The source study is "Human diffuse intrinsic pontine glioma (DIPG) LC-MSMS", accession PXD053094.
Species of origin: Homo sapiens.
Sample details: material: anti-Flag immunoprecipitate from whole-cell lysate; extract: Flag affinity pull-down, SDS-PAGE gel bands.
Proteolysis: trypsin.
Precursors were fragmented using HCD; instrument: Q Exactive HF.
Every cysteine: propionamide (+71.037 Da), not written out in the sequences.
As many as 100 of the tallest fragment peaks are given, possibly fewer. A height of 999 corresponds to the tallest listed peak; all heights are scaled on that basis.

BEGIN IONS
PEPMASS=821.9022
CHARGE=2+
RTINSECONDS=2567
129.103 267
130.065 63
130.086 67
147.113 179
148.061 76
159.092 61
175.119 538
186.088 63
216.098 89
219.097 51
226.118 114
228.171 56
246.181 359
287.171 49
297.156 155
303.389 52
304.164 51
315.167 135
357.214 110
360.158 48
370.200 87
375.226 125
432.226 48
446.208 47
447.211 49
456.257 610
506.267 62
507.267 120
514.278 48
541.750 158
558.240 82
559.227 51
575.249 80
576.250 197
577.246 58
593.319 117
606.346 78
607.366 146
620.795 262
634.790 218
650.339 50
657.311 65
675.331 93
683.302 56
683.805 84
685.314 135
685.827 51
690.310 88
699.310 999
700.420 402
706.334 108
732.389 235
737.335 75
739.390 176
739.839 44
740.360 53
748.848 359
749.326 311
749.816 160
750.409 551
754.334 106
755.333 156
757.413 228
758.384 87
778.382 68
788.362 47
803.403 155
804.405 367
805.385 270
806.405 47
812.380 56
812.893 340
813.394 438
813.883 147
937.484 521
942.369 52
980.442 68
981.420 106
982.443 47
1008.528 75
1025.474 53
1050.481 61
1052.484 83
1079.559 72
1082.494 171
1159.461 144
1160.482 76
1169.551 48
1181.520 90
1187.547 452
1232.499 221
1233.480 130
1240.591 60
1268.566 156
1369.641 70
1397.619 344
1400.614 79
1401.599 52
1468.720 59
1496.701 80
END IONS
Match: RLADHGSSSGGGWEVK (99%)
Formula: C69H107N23O24 | Calculated monoisotopic mass: 1641.7859 Da | Error: +2.4 ppm | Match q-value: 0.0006 | Protein: Isoform 5 of RNA-binding protein 10 (RBM10, P98175-5) | Neutral mass: 1641.790 Da | Order not fixed by the main ion series: R1-D4, S7-G11
Explained peaks: 129.103 is y(1)-H2O, 130.086 is y(1)-NH3, 147.113 is y(1), 159.092 is W immonium, 228.171 is y(2)-H2O, 246.181 is y(2), 357.214 is y(3)-H2O, 375.226 is y(3), 447.211 is b(9)-H2O++, 456.257 is b(4), 541.750 is b(12)++, 593.319 is b(5), 634.790 is b(13)++, 650.339 is b(6), 690.310 is b(14)-H2O++, 699.310 is b(14)++, 739.839 is b(15)-H2O++, 748.848 is b(15)++, 806.405 is b(8)-H2O, 812.893 is precursor-H2O++, 813.394 is precursor-NH3++, 1025.474 is b(11), 1050.481 is y(11), 1082.494 is b(12), 1169.551 is y(12)-H2O, 1187.547 is y(12), 1268.566 is b(13), 1397.619 is b(14), 1496.701 is b(15)